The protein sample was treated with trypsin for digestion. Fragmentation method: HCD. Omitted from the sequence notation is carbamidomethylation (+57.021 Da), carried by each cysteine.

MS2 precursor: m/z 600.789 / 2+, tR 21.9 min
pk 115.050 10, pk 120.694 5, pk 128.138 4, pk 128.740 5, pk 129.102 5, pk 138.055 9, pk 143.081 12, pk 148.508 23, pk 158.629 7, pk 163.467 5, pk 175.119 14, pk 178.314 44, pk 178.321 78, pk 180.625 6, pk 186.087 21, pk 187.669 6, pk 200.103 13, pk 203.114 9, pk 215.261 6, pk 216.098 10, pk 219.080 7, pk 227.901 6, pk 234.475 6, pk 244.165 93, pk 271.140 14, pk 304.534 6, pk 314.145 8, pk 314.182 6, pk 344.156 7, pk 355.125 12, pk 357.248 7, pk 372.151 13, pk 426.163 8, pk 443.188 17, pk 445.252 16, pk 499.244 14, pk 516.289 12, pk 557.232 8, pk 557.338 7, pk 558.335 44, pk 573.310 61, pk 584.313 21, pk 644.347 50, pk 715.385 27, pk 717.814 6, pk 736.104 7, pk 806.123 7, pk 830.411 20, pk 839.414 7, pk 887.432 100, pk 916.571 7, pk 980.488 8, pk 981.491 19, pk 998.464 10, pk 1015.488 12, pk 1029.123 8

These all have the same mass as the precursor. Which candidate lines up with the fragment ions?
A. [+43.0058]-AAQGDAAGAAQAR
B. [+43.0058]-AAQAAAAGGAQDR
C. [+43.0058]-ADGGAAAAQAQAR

A fits best.

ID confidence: fairly high
Fragment annotation: 115.050 -> b1, 175.119 -> y1, 186.087 -> b2, 200.103 -> internal AAG, 271.140 -> internal AAQ, 314.145 -> b3, 372.151 -> internal AQGD, 445.252 -> y4, 499.244 -> y11-H2O^2, 516.289 -> y5, 557.232 -> b6, 573.310 -> y6, 644.347 -> y7, 715.385 -> y8, 830.411 -> y9, 887.432 -> y10, 998.464 -> y11-NH3, 1015.488 -> y11